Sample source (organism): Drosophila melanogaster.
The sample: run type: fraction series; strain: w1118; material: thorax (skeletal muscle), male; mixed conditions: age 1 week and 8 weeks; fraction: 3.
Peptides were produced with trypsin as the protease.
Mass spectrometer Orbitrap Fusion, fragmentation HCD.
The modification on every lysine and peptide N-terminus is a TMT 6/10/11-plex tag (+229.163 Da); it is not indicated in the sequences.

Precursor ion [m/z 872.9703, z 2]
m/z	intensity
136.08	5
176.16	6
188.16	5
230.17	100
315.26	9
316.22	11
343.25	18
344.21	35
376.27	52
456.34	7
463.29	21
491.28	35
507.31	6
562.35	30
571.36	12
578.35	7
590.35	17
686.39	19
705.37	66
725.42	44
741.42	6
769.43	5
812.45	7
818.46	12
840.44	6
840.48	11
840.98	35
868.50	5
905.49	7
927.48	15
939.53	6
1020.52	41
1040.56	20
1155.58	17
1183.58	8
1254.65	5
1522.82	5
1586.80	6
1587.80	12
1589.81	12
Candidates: {"NFVDLSDYWK": "99%"}
Formula: C77[13C]8H123N15[15N]2O22
Theoretical neutral mass: 1743.9238 Da
Precursor error: +1.3 ppm
Bonds covered: 9 of 9
Residues the ladder does not order: none
Peak assignments: 376.27: y1 | 562.35: y2 | 725.42: y3 | 840.44: y4 | 927.48: y5 | 1040.56: y6 | 1155.58: y7 | 1254.65: y8 | 344.21: b1 | 491.28: b2 | 590.35: b3 | 705.37: b4 | 818.46: b5 | 905.49: b6 | 1020.52: b7 | 1183.58: b8 | 316.22: a1 | 463.29: a2 | 136.08: imm Y | 230.17: whole tag